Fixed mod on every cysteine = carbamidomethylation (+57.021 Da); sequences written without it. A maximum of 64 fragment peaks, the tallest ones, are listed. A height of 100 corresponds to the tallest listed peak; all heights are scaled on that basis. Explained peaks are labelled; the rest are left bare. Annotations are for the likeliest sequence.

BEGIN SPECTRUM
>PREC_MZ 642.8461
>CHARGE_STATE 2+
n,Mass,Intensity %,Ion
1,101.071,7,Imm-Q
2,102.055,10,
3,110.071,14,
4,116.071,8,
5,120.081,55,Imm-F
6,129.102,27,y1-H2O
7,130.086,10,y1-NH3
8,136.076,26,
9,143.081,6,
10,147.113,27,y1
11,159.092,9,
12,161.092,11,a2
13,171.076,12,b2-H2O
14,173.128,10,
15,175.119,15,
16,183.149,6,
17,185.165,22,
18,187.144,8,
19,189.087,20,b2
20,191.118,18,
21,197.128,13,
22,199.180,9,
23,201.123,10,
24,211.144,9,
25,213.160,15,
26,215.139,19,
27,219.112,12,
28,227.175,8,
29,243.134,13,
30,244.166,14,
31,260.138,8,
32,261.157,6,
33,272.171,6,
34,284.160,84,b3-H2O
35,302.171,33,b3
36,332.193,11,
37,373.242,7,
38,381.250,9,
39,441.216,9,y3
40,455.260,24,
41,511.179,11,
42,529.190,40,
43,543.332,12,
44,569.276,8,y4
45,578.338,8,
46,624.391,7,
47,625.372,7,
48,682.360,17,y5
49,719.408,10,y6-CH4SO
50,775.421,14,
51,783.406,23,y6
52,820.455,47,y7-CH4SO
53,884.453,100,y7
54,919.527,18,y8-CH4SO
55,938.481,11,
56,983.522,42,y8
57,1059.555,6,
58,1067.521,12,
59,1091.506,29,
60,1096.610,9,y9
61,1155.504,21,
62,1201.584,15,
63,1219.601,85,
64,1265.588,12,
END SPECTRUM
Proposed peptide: STLVTTLQM(+15.99)FK (99%)
Modifications: oxidation on M9
Molecular formula: C57H97N13O18S
Precursor error: -1.5 ppm
Backbone bonds with an ion: 8 of 10
Precursor neutral mass: 1283.678 Da
Residues the ladder does not order: S1-T2, M9-F10

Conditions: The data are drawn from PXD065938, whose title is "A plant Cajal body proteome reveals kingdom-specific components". Sample origin: Nicotiana benthamiana. Conditions of this sample: material: leaf nuclear fractions and isolated Cajal bodies; extract: fluorescence-activated sorted nuclei and particles, crosslink reversed; method: label-free, Orbitrap Exploris 480, top20 HCD; pooled peak list. The digesting enzyme was trypsin. The software merged each recognised isotope cluster into one peak at charge 1.